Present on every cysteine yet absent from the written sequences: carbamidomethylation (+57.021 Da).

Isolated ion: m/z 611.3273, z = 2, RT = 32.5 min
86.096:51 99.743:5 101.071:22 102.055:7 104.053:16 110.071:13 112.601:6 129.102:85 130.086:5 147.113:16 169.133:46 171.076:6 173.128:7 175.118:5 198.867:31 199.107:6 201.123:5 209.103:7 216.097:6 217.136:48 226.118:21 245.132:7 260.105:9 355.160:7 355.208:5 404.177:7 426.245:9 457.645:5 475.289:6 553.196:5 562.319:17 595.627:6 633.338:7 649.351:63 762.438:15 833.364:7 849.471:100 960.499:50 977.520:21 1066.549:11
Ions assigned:
147.113  y1
475.289  y4
562.319  y5
649.351  y6
762.438  y7
849.471  y8
977.520  y9
245.132  b2
129.102  y1-H2O
130.086  y1-NH3
960.499  y9-NH3
217.136  a2
173.128  internal-SI-CO
201.123  internal-SI
216.097  internal-QS
260.105  internal-MQ
404.177  internal-SSQT
86.096  immonium L/I
101.071  immonium Q
104.053  immonium M
Ranking:
1. IMQSISSQTVK | 99%
Modifications: none
Formula: C51H92N14O18S
Calculated monoisotopic mass: 1220.6435 Da
Explained intensity: 72%
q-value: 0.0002
Stretches of unproven order: I1-M2, Q8-V10

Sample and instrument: The specimen is from Schistosoma mansoni. The sample: material: esophageal fragment of adult worm; time: adult, 45 days after mouse infection. Protein cleavage by trypsin. Instrument: Q Exactive HF.